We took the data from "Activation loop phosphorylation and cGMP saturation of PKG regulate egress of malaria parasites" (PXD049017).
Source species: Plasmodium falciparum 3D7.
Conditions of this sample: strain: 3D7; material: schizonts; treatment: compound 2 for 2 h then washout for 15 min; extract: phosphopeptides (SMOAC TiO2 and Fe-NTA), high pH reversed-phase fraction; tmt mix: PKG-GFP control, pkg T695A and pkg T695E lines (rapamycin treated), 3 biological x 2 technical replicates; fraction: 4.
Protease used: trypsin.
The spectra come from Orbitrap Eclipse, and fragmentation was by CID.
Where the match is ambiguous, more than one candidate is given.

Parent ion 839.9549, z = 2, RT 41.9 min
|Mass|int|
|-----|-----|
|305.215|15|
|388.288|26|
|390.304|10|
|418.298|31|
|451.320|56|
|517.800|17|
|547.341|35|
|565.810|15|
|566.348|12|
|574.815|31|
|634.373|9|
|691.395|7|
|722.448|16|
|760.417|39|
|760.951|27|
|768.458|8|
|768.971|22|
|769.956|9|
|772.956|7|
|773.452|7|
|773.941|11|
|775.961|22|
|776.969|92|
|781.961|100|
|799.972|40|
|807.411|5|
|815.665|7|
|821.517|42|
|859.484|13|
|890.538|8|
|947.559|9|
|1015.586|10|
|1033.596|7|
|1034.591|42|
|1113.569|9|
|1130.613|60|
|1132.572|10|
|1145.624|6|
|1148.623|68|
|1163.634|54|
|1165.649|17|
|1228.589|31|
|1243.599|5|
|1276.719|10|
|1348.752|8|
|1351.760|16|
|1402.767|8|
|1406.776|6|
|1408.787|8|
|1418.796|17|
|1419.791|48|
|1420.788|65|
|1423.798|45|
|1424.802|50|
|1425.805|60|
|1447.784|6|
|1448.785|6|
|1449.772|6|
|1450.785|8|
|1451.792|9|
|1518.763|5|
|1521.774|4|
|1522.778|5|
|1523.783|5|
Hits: {"(tmtpro)-IESGS(ph)VRDK(tmtpro)": 0.99}
Share of listed intensity explained: 38%
Bond coverage: 8 of 8
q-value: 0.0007
Order taken from the database: none
Peak annotations: 305.215 whole tag, 390.304 a1+, 418.298 b1+, 451.320 y1+, 517.800 y7-H3PO4++, 547.341 b2+, 565.810 b8-H3PO4++, 566.348 y2+, 634.373 b3+, 691.395 b4+, 722.448 y3+, 760.417 b5-H3PO4+, 821.517 y4+, 859.484 b6-H3PO4+, 890.538 y5-H3PO4+, 947.559 y6-H3PO4+, 1015.586 b7-H3PO4+, 1034.591 y7-H3PO4+, 1113.569 b7+, 1130.613 b8-H3PO4+, 1132.572 y7+, 1163.634 y8-H3PO4+, 1228.589 b8+, 1243.599 y8-H2O+